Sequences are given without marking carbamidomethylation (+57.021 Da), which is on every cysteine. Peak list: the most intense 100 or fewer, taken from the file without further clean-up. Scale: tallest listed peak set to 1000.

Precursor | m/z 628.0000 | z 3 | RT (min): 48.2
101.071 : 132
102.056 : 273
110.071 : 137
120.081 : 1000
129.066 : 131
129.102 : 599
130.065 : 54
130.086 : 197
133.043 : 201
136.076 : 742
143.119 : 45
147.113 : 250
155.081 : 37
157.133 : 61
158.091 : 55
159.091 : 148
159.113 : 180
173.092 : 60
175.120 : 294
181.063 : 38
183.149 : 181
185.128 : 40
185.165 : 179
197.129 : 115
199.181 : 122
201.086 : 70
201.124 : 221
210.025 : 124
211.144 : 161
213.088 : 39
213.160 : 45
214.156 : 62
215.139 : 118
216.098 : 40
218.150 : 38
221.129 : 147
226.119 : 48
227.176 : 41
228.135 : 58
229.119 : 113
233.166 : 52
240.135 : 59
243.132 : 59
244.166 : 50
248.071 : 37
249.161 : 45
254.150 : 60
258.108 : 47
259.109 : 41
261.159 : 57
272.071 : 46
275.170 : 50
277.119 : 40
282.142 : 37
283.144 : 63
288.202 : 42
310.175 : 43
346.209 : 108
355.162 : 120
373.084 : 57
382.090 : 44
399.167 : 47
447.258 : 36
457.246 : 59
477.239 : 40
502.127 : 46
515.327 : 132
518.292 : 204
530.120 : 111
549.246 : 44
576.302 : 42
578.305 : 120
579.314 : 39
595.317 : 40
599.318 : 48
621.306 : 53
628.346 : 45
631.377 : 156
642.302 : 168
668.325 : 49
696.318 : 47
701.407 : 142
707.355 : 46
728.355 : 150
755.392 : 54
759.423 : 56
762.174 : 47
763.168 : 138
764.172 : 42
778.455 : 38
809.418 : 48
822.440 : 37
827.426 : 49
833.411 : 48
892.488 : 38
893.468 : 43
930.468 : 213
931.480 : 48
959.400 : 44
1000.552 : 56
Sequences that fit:
#1 KDINQEVYNFLATAGAK	fairly confident, 90%
Modified residues: none | Monoisotopic mass: 1880.9632 Da | Error: +7.9 ppm | Bond coverage: 12 of 16 | Protein match: Aconitate hydratase, mitochondrial (ACO2, Q99798) | Position in protein: 144-160 | Observed mass: 1880.978 Da
Fragment annotation: 101.071: immonium Q; 102.056: immonium E; 120.081: immonium F; 129.102: y1-18; 130.086: y1-17; 136.076: immonium Y; 147.113: y1; 201.124: y2-17; 218.150: y2; 226.119: b2-18; 275.170: y3; 346.209: y4; 447.258: y5; 518.292: y6; 599.318: b5; 631.377: y7; 728.355: b6; 778.455: y8; 809.418: b7-18; 827.426: b7; 892.488: y9

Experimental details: Organism(s): Homo sapiens. The sample: material: ejaculated spermatozoa. The peptide ions were fragmented by HCD.